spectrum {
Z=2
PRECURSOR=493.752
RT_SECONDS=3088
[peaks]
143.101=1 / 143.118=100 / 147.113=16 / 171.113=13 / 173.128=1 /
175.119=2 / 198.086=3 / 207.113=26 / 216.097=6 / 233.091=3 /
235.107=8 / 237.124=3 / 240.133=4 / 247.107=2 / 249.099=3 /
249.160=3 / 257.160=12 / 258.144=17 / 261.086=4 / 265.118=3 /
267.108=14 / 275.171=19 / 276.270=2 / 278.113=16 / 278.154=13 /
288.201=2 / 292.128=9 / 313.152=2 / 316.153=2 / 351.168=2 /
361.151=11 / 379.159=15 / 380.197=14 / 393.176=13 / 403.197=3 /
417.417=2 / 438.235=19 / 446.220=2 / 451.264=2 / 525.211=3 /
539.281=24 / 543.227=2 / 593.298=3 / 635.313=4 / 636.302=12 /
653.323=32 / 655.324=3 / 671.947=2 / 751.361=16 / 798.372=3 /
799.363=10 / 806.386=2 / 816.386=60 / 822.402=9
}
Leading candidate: GIYNTYQK
Assignment confidence: confident, 99%
Bond coverage: 6 of 7; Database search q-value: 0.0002; From protein: Fumarate hydratase class I (B9G79_08370, A0A1Z3N817); Residues the ladder does not order: G1-I2
Marked peaks:
mz,ion
143.118,a2
147.113,y1
171.113,b2
198.086,internal-NT-H2O
216.097,internal-NT
237.124,internal-TY-CO
247.107,internal-TY-H2O
257.160,y2-H2O
258.144,y2-NH3
265.118,internal-TY
275.171,y2
278.113,internal-YN
292.128,internal-YQ
361.151,internal-YNT-H2O
379.159,internal-YNT
393.176,internal-TYQ
438.235,y3
539.281,y4
635.313,y5-H2O
636.302,y5-NH3
653.323,y5
798.372,y6-H2O
799.363,y6-NH3
816.386,y6

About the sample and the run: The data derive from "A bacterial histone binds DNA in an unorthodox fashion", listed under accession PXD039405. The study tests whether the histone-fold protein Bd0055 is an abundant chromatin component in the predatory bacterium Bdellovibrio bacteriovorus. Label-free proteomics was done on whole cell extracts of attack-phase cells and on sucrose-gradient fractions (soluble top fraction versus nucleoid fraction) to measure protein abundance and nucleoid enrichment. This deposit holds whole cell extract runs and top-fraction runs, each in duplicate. Conditions of this sample: organism: Bdellovibrio bacteriovorus; material: cells; extract: whole cell extract; method: Q Exactive, HCD, 120 min gradient. enzyme=trypsin. Fragmentation = HCD.